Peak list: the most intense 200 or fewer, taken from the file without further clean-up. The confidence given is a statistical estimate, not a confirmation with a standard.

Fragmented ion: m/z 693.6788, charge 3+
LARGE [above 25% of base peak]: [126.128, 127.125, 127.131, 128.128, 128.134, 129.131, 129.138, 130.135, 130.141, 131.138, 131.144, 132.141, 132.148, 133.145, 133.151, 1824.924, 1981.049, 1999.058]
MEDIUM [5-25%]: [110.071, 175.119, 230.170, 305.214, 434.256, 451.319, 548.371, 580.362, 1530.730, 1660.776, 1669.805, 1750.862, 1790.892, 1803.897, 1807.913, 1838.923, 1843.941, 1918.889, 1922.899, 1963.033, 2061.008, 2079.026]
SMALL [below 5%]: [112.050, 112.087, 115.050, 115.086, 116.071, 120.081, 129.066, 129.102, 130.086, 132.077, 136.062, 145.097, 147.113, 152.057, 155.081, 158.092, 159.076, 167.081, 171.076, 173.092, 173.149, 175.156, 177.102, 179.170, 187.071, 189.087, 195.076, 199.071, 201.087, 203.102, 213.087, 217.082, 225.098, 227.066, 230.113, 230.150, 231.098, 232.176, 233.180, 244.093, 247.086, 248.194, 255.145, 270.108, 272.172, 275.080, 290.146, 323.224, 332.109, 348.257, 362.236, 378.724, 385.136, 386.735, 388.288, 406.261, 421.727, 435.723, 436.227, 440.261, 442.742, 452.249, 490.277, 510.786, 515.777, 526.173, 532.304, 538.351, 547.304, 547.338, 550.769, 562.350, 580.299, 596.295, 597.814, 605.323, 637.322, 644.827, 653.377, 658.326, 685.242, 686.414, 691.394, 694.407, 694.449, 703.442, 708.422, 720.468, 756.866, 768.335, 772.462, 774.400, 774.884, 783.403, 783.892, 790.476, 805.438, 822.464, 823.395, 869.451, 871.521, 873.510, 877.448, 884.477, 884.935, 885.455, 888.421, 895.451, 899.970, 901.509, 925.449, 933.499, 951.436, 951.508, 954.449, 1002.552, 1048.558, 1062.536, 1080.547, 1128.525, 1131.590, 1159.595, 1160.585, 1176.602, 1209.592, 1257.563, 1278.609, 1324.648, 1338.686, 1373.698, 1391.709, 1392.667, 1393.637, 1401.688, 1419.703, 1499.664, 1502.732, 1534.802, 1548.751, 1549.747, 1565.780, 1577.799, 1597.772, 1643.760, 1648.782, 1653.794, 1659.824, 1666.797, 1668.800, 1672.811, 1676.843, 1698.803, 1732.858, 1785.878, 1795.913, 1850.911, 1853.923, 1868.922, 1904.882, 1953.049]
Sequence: (tmtpro)-ELRS(ph)EEENQEK(tmtpro)
How sure: good, 90%
PTMs: a TMTpro tag on the N-terminus, phosphorylation on S4 and a TMTpro tag on K11 | Formula: C71[13C]14H142N19[15N]4O34P | Calculated monoisotopic mass: 2078.0178 Da | Error: -1.6 ppm | Explained intensity: 54% | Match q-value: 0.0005 | Order not shown by the fragments: none
Annotation: 112.087 R-17 immonium, 126.128 reporter ion, 127.125 reporter ion, 127.131 reporter ion, 128.128 reporter ion, 128.134 reporter ion, 129.131 reporter ion, 129.138 reporter ion, 130.135 reporter ion, 130.141 reporter ion, 131.138 reporter ion, 131.144 reporter ion, 132.141 reporter ion, 132.148 reporter ion, 133.145 reporter ion, 133.151 reporter ion, 305.214 whole tag, 386.735 b4-98^2, 406.261 a1, 434.256 b1, 435.723 b4^2, 451.319 y1, 515.777 b6-98^2, 547.338 b2, 562.350 y2-18, 580.299 b7-98^2, 580.362 y2, 596.295 y7-18^2, 637.322 b8-98^2, 686.414 b3-17, 691.394 y3-17, 703.442 b3, 708.422 y3, 772.462 b4-98, 774.400 y10-98^2, 805.438 y4-17, 822.464 y4, 823.395 y10^2, 901.509 b5-98, 933.499 y5-18, 951.508 y5, 1062.536 y6-18, 1080.547 y6, 1128.525 b6, 1159.595 b7-98, 1209.592 y7, 1257.563 b7, 1278.609 y8-98, 1401.688 b9-98, 1499.664 b9, 1530.730 b10-98, 2079.026 precursor

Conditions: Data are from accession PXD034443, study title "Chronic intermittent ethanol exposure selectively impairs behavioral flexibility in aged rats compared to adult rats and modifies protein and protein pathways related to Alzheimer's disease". Sampled organism(s): Rattus norvegicus. Sample conditions: material: hippocampus; time: aged (70 weeks old at start); extract: phosphopeptide enrichment; tmt mix: ethanol gavage and water gavage rats; fraction: 11. Protease used: trypsin. Recorded on Q Exactive HF.